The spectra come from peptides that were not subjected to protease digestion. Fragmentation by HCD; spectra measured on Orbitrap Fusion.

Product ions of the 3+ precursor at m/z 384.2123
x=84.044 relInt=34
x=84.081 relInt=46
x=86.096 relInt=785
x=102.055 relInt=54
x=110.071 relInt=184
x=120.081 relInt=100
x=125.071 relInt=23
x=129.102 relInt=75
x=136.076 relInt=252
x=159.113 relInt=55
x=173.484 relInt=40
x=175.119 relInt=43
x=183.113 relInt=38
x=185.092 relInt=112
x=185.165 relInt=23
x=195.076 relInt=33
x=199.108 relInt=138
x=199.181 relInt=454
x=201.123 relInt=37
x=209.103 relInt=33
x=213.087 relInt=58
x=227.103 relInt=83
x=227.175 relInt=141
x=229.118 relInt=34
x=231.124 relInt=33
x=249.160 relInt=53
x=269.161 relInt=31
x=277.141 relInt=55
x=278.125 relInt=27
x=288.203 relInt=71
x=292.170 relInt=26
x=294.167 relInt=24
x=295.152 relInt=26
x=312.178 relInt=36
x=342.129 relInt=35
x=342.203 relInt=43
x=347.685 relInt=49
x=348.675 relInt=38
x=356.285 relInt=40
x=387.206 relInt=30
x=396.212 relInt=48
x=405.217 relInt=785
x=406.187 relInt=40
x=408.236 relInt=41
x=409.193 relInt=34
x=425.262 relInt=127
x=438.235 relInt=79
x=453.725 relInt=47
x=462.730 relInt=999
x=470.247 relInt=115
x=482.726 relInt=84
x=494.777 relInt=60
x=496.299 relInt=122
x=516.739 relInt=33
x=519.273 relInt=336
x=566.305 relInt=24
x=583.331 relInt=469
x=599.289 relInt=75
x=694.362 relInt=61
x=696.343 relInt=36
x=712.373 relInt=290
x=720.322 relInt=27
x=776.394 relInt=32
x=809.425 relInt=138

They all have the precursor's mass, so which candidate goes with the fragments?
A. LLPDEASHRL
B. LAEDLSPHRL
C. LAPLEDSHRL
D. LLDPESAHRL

Option: D; peptide: LLDPESAHRL.

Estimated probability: 0.99
Ions assigned: imm. E-H2O 84.044, imm. L/I 86.096, imm. E 102.055, imm. H 110.071, internal DP-CO 185.092, internal PE-CO 199.108, a2 199.181, internal LD-CO 201.123, internal AH 209.103, internal DP 213.087, internal PE 227.103, b2 227.175, internal LD 229.118, y2 288.203, y5^2 292.170, internal HR 294.167, internal DPE 342.129, b3 342.203, y6-H2O^2 347.685, y7-H2O^2 396.212, y7^2 405.217, y3-NH3 408.236, y3 425.262, y8-H2O^2 453.725, y8^2 462.730, y4 496.299, y9^2 519.273, y5-NH3 566.305, y5 583.331, y6-H2O 694.362, y6 712.373, y7 809.425